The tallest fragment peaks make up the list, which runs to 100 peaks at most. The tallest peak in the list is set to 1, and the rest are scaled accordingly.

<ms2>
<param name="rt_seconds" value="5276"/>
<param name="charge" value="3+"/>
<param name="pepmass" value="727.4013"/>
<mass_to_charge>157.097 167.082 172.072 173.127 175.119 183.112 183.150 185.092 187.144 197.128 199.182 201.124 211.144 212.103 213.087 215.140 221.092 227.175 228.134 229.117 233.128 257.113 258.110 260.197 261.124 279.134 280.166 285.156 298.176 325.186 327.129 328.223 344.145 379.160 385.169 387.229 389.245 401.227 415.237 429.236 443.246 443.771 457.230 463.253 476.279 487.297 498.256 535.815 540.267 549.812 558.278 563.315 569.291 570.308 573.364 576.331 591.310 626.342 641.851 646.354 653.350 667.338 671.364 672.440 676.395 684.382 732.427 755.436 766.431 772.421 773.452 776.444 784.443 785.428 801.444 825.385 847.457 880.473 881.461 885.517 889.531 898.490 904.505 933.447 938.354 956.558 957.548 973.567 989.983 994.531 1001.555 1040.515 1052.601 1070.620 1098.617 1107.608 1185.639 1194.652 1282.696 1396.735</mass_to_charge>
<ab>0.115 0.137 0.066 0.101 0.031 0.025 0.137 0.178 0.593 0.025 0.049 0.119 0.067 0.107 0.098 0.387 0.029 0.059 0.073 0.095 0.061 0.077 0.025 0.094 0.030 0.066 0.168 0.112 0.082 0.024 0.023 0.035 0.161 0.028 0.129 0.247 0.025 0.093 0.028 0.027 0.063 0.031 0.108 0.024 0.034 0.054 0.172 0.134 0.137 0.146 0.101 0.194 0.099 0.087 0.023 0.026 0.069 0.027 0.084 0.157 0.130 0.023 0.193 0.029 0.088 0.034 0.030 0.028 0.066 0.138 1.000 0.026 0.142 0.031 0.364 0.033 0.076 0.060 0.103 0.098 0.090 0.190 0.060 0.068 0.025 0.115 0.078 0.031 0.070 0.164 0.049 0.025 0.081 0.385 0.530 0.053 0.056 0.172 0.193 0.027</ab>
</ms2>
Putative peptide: TLLDDLLNPS(+27.99)PSLPLSSITR - more likely than not; or TLLDDLLNPSPS(+27.99)LPLSSITR - less likely
Positional isomers that this scan does not fully resolve.
Peak labels (first sequence):
- 157.097: internal-PS-CO
- 167.082: internal-PS-H2O
- 173.127: internal-SL-CO
- 175.119: y1
- 183.112: internal-SL-H2O
- 183.150: internal-LP-CO
- 185.092: internal-PS
- 187.144: a2
- 197.128: b2-H2O
- 199.182: internal-LL-CO
- 201.124: internal-SL
- 211.144: internal-LP
- 212.103: internal-NP
- 213.087: internal-PS(+27.99)
- 215.140: b2
- 227.175: internal-LL
- 228.134: internal-LN
- 229.117: internal-LD
- 280.166: internal-PSL-H2O
- 298.176: internal-PSL
- 325.186: internal-LNP
- 327.129: internal-NPS(+27.99)
- 328.223: b3
- 344.145: internal-LDD
- 387.229: y7++
- 389.245: y3
- 443.246: b4
- 443.771: y8++
- 457.230: internal-LLDD
- 476.279: y4
- 487.297: y9++
- 535.815: y10++
- 540.267: b5-H2O
- 558.278: b5
- 563.315: y5
- 641.851: y12++
- 653.350: b6-H2O
- 671.364: b6
- 676.395: y6
- 755.436: y7-H2O
- 766.431: b7-H2O
- 773.452: y7
- 784.443: b7
- 880.473: b8-H2O
- 881.461: b8-NH3
- 898.490: b8
- 956.558: y9-NH3
- 973.567: y9
- 1052.601: y10-H2O
- 1070.620: y10
- 1185.639: y11
- 1282.696: y12
- 1396.735: y13

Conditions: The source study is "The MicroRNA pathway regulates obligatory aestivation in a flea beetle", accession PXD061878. Source species: Psylliodes chrysocephalus. The sample: material: whole body, adult females (pool of 4). The digest was prepared with trypsin. Fragment spectra were generated by HCD and measured on Q Exactive.